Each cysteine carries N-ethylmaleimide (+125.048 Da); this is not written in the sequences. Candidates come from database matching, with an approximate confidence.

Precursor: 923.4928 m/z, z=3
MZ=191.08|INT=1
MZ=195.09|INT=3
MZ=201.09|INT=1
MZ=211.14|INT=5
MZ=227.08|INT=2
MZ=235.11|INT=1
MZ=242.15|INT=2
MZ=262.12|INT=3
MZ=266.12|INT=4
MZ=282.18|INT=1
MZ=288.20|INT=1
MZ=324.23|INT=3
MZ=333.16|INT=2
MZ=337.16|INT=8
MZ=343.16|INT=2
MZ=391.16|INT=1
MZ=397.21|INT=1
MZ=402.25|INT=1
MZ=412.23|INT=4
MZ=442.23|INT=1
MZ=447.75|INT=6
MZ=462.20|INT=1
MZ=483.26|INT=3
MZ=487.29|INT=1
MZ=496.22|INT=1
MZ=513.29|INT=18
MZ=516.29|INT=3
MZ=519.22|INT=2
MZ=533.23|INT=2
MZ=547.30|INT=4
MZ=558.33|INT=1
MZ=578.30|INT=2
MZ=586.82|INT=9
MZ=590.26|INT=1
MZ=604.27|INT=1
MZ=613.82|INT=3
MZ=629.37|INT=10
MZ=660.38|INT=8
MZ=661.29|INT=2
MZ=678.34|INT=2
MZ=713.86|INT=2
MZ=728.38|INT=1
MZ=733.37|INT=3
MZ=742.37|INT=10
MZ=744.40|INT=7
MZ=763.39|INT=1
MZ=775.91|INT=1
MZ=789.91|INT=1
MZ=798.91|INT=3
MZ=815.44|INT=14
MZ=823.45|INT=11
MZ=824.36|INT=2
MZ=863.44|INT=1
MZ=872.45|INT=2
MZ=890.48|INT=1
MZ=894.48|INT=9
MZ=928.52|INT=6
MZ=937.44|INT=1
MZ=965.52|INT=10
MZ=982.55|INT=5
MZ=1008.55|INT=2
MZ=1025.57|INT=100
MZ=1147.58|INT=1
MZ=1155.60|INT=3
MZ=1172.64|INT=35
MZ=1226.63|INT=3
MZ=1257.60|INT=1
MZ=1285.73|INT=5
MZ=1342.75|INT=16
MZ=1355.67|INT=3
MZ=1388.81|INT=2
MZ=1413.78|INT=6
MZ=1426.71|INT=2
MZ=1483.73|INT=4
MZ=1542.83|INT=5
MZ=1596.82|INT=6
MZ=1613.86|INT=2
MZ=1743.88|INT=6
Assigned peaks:
288.20  y2 +LR
402.25  y3 +N
516.29  y4 +N
629.37  y5 +L
744.40  y6 +D
815.44  y7 +A
928.52  y8 +I
1025.57  y9 +P
513.29  y9++
1172.64  y10 +F
586.82  y10++
1285.73  y11 +L
1342.75  y12 +G
1413.78  y13 +A
1542.83  y14 +E
1613.86  y15 +A
195.09  b2 +GH
266.12  b3 +A
337.16  b4 +A
547.30  b6 +PI
660.38  b7 +L
823.45  b8 +Y
412.23  b8++
894.48  b9 +A
447.75  b9++
965.52  b10 +A
483.26  b10++
1155.60  b11 +W[+3.9949]
578.30  b11++
1226.63  b12 +A
613.82  b12++
1355.67  b13 +E
678.34  b13++
1426.71  b14 +A
713.86  b14++
1483.73  b15 +G
742.37  b15++
1596.82  b16 +L
798.91  b16++
1743.88  b17 +F
872.45  b17++
1008.55  y9-NH3
733.37  b15-H2O++
789.91  b16-H2O++
863.44  b17-H2O++
201.09  AE internal
211.14  PI internal
235.11  YA internal
242.15  AGL internal
262.12  AW[+3.9949] internal
282.18  API internal
324.23  PIL internal
333.16  AAW[+3.9949] internal
343.16  DLN internal
391.16  W[+3.9949]AE internal
397.21  PIAD internal
462.20  AW[+3.9949]AE internal
487.29  PILY internal
496.22  YAAW[+3.9949] internal
558.33  PILYA internal
Suggested sequence: GHAAPILYAAW[+3.9949]AEAGLFPIADLNNLR [0.90]
Mods: oxidation to kynurenine on W11
Formula: C128H194N34O35
Monoisotopic mass: 2767.4446 Da
Explained intensity: 93%
Bonds covered: 22 of 25
Organism: Drosophila melanogaster
Measured neutral mass: 2767.457 Da
Residues the ladder does not order: G1-H2, P5-I6, L25-R26

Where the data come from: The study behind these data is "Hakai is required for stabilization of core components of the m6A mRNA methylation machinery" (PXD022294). The origin of the sample is Drosophila melanogaster. Experimental condition: strain: S2R+; material: cells; silac mix: Hakai knockdown (heavy) vs lacZ control knockdown (light), forward. The protease used was trypsin. The fragmentation method was HCD, and the measurements were made on Q Exactive Plus.